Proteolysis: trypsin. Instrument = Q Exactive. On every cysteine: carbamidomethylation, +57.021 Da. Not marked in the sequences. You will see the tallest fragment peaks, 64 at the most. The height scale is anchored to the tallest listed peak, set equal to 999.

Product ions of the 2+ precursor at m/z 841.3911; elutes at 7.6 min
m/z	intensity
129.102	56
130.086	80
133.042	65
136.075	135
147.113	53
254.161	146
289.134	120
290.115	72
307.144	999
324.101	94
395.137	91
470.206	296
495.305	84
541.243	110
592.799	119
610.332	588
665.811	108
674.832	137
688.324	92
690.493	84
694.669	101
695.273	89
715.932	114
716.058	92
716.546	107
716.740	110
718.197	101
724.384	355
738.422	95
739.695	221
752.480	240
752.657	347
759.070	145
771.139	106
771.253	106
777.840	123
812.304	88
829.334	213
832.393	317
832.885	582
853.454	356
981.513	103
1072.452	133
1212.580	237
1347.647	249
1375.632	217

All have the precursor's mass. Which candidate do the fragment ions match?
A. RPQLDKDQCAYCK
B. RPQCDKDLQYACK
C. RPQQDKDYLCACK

Candidate A. Count the b and y ions that match: 15 for A, 6 for B and 5 for C.

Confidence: 0.99
Annotated peaks: y1-H2O = 129.102 | y1-NH3 = 130.086 | imm(C(cam)) = 133.042 | imm(Y) = 136.075 | y1 = 147.113 | b2 = 254.161 | y2-H2O = 289.134 | y2-NH3 = 290.115 | y2 = 307.144 | internal YC = 324.101 | internal CAY = 395.137 | y3 = 470.206 | b4 = 495.305 | y4 = 541.243 | b5 = 610.332 | b11^2+ = 688.324 | b6 = 738.422 | y6-NH3 = 812.304 | y6 = 829.334 | p-H2O^2+ = 832.393 | p-NH3^2+ = 832.885 | b7 = 853.454 | b8 = 981.513 | y8 = 1072.452 | b10 = 1212.580 | a11 = 1347.647 | b11 = 1375.632